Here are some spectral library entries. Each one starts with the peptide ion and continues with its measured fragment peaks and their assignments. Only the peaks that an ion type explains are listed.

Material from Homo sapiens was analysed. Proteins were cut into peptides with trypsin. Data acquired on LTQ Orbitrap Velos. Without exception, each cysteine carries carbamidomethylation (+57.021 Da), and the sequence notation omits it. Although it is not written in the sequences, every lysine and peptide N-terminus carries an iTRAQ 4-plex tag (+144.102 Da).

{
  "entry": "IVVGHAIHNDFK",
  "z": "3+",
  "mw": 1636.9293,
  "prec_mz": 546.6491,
  "m_z": [110.071,145.107,230.199,251.151,258.194,266.124,291.215,325.709,357.261,361.227,365.195,402.709,438.283,456.329,513.352,553.311,591.808,622.415,650.406,667.353,721.446,786.401,804.410,834.538,988.536],
  "RelativeIntensity": [100.0,23.8,4.6,12.4,11.0,5.7,21.7,52.3,10.0,24.6,7.6,31.5,53.1,6.4,23.5,15.5,6.4,11.0,16.4,34.8,21.9,4.7,20.8,6.6,5.1],
  "ion": ["immonium H","tag ion","a1","int IH","b1","int GHA","y1","b5^2+","b2","b6^2+","int IHN","y5^2+","y2","b3","b4","y3","y9^2+","a5","b5","y4","b6","y5-H2O","y5","b7","y7"]
}
Certainty: 99%

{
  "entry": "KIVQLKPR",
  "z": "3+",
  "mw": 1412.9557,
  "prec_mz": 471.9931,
  "m_z": [145.108,175.119,209.158,255.146,265.700,272.173,315.235,379.264,417.308,466.320,466.653,530.392,544.371,571.905,629.456,657.456,757.521,768.489,785.515,884.584],
  "RelativeIntensity": [23.0,43.1,56.6,18.9,63.9,66.0,76.8,60.1,20.6,64.0,65.8,28.1,36.4,55.8,27.6,71.4,20.1,29.1,100.0,32.4],
  "ion": ["tag ion","y1","b1^2+","y2-NH3","b2^2+","y2","b3^2+","b4^2+","b1","precursor-NH3^3+","precursor-NH3^3+ iso1","b2","y3","b6^2+","b3","y4","b4","y5-NH3","y5","y6"]
}
Certainty: 99%

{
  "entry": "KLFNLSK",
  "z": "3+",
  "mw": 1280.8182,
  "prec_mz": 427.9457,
  "m_z": [120.081,145.107,209.157,262.119,265.699,291.215,339.233,360.235,378.247,396.254,417.306,421.941,422.272,452.797,473.321,491.331,496.313,502.393,530.392,588.347,605.374,649.467,677.463,735.416,752.443,791.502,865.529],
  "RelativeIntensity": [27.2,21.8,58.6,3.9,37.2,52.1,22.4,3.7,81.1,100.0,10.5,11.1,42.1,11.4,7.1,47.5,3.3,4.2,9.4,16.7,52.1,4.3,6.3,5.1,14.1,26.1,7.3],
  "ion": ["immonium F","tag ion","b1^2+","int FN","b2^2+","y1","b3^2+","y2-H2O","y2","b4^2+","b1","precursor-H2O^3+","precursor-NH3^3+","b5^2+","y3-H2O","y3","b6^2+","a2","b2","y4-NH3","y4","a3","b3","y5-NH3","y5","b4","y6"]
}
Certainty: 99%